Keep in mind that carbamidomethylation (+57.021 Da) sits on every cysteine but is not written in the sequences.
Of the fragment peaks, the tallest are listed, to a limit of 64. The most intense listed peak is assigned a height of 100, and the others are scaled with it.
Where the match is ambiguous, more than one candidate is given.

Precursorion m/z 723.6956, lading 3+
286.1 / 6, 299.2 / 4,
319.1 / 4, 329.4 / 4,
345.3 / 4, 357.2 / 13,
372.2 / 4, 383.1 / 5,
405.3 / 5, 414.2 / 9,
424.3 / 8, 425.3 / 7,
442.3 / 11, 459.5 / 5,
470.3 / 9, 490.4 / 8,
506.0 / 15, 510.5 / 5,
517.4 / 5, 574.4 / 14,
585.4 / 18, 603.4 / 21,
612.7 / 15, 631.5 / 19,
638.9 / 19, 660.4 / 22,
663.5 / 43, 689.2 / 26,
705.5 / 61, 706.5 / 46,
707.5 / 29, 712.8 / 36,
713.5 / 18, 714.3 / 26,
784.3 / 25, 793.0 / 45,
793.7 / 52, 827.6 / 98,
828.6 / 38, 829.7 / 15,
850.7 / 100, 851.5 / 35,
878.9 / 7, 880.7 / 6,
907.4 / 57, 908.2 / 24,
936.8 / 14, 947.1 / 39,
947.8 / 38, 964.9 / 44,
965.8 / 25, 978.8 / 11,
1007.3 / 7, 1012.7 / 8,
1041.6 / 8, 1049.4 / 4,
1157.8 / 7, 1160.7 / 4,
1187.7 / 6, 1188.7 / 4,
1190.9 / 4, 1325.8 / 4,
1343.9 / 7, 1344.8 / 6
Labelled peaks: 459.5 is y4, 689.2 is y6 +TE, 506.0 is y9++ +AIH, 424.3 is y11+++ +FL, 712.8 is y13++ +GP, 793.0 is y14++ +C, 850.7 is y15++ +D, 907.4 is y16++ +L, 964.9 is y17++ +D, 1049.4 is y19++ +GL, 357.2 is b4, 470.3 is b5 +L, 585.4 is b6 +D, 1343.9 is b13, 663.5 is b13-H2O++, 442.3 is y4-NH3 or a5, 1344.8 is b13 13C
Proposed peptide: AGLDLDCGPFLAIHTENAVR
Probability: 99%
Competing matches: none found
Formula: C94H149N27O30S; Precursor mass error: -1.6 ppm; Bond coverage: 11 of 19; Measured neutral mass: 2168.065 Da; Stretches of unproven order: G2-L3, G8-P9, F10-L11, A12-I13, T15-E16, N17-R20

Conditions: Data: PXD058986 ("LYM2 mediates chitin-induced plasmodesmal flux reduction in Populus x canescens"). In terms of species, the sample is from Populus tremula x Populus alba. The study asks whether poplar LYM2 paralogs and PcLYM2-2 splice variants are made as proteins and bind chitin. Leaf protein extracts of soil-grown grey poplar were enriched on chitin magnetic beads, and the pull-downs were separated by SDS-PAGE, digested in-gel and analysed by LC-MS/MS; there is no control group. Sample conditions: strain: INRA 717-1B4; material: leaf; extract: chitin bead affinity pull-down, SDS-PAGE gel slice in-gel tryptic digest. The proteins were cleaved with trypsin. Spectrometer: LTQ Orbitrap Velos. The fragment scans are low resolution (about ±0.5 m/z).